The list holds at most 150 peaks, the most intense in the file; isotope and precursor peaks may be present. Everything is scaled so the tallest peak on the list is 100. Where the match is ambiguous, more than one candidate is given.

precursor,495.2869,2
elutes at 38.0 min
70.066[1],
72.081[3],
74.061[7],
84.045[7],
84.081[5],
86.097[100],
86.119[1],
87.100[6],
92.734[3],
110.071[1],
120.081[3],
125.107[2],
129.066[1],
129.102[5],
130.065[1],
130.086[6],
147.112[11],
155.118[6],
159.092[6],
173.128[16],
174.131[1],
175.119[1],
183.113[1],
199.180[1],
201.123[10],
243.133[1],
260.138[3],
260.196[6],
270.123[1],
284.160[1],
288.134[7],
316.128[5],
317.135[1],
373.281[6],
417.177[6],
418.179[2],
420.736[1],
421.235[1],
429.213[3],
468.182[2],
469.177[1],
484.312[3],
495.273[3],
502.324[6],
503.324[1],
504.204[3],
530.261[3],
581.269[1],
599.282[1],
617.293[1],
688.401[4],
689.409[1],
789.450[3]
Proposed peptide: LSTWELLK (confident)
Chemical formula: C47H76N10O13
Calculated mass: 988.5593 Da
Mass error: -0.1 ppm
Explained intensity: 88%
Bond coverage: 6 of 7
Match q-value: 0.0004
Precursor neutral mass: 988.559 Da
Residues the ladder does not order: L1-S2
Ions assigned: 147.112 -> y1, 260.196 -> y2, 373.281 -> y3, 502.324 -> y4, 688.401 -> y5, 789.450 -> y6, 201.123 -> b2, 617.293 -> b5, 129.102 -> y1-H2O, 130.086 -> y1-NH3, 484.312 -> y4-H2O, 183.113 -> b2-H2O, 284.160 -> b3-H2O, 599.282 -> b5-H2O, 173.128 -> a2, 243.133 -> int. EL, 260.138 -> int. TW-CO, 270.123 -> int. TW-H2O, 288.134 -> int. TW, 316.128 -> int. WE, 417.177 -> int. TWE, 429.213 -> int. WEL, 504.204 -> int. STWE, 530.261 -> int. TWEL, 74.061 -> immonium T, 84.045 -> immonium E-H2O, 84.081 -> immonium K-NH3, 86.097 -> immonium L/I, 159.092 -> immonium W, 87.100 -> immonium L/I iso1, 174.131 -> a2 iso1, 317.135 -> int. WE iso1, 418.179 -> int. TWE iso1, 503.324 -> y4 iso1, 689.409 -> y5 iso1

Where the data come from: Digestion was done with trypsin. The instrument in this experiment was Q Exactive.